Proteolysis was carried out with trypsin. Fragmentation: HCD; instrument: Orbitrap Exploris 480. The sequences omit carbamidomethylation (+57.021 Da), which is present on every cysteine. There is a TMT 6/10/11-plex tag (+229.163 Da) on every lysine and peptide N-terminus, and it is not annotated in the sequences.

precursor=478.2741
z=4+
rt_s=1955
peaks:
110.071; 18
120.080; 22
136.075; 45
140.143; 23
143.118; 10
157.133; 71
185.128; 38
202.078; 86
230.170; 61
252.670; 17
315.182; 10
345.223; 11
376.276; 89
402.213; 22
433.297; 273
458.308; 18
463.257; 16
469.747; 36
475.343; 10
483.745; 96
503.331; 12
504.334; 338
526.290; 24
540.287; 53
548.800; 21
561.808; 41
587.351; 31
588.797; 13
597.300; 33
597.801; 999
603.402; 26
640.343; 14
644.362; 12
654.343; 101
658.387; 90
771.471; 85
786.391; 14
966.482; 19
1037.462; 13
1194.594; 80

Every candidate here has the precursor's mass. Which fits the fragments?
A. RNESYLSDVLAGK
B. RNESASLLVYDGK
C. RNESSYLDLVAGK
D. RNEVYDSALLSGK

Candidate C: RNESSYLDLVAGK. Matched ions (b and y): 8 for A, 3 for B, 13 for C and 3 for D.

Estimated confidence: confident, 99%
Annotation: 376.28 [y1], 433.30 [y2], 504.33 [y3], 252.67 [y3^2], 603.40 [y4], 315.18 [b3^2], 402.21 [b5^2], 966.48 [b6], 483.75 [b6^2], 540.29 [b7^2], 1194.59 [b8], 597.80 [b8^2], 654.34 [b9^2], 786.39 [b5-NH3], 588.80 [b8-H2O^2], 136.08 [imm. Y], 230.17 [cleaved tag]